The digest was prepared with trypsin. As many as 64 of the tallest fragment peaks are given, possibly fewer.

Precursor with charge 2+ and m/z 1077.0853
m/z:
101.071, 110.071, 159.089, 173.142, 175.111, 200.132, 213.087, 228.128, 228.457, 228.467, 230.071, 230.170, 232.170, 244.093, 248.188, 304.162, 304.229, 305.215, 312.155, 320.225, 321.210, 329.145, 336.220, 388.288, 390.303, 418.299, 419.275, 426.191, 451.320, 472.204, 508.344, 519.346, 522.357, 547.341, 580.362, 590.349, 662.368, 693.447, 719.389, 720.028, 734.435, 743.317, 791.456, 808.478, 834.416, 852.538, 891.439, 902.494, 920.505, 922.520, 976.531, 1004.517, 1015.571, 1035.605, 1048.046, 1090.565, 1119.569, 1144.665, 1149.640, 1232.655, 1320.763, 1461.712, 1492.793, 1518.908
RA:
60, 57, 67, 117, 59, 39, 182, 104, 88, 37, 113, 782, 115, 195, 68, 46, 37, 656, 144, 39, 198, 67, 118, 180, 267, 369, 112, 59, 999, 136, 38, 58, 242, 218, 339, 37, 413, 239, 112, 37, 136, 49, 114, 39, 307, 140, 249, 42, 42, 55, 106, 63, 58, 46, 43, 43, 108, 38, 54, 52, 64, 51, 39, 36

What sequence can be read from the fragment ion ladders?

For precursor m/z 1077.0853 and charge 2+: neutral mass 2152.156 Da.

In the y series, reading runs from the C-terminus and begins at water plus a proton (19.018):
y1 451.320: +432.302 = K(+304.21)
y2 580.362: +129.042 = E
y3 693.447: +113.085 = L/I
y4 808.478: +115.031 = D
y5 922.520: +114.042 = N
y6 1035.605: +113.085 = L/I
y7 1149.640: +114.035 = N
Interval from the last y ion to the full peptide (MH+): 1003.52 = residues not identified by this step

With a proton (1.007) as the starting point, the b ladder from the N-terminus reads:
b1 418.299: +417.292 = L/I with the terminal +304.21
b2 547.341: +129.042 = E
b3 662.368: +115.027 = D
b4 719.389: +57.021 = G
b5 834.416: +115.027 = D
b6 891.439: +57.023 = G
b7 1004.517: +113.078 = L/I

The matched sequence, [TMTpro]-LEDGDGINLNDIEK[TMTpro], has a theoretical mass of 2152.151 Da. These steps cannot tell L from I.

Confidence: high
Peak assignments: intact tag = 305.215 | a1+ = 390.303 | b1+ = 418.299 | y1+ = 451.320 | int(NDIE) = 472.204 | a2+ = 519.346 | b2+ = 547.341 | y2+ = 580.362 | b3+ = 662.368 | y3+ = 693.447 | b4+ = 719.389 | y4+ = 808.478 | b5+ = 834.416 | b6+ = 891.439 | y5+ = 922.520 | a7+ = 976.531 | b7+ = 1004.517 | y6+ = 1035.605 | y7+ = 1149.640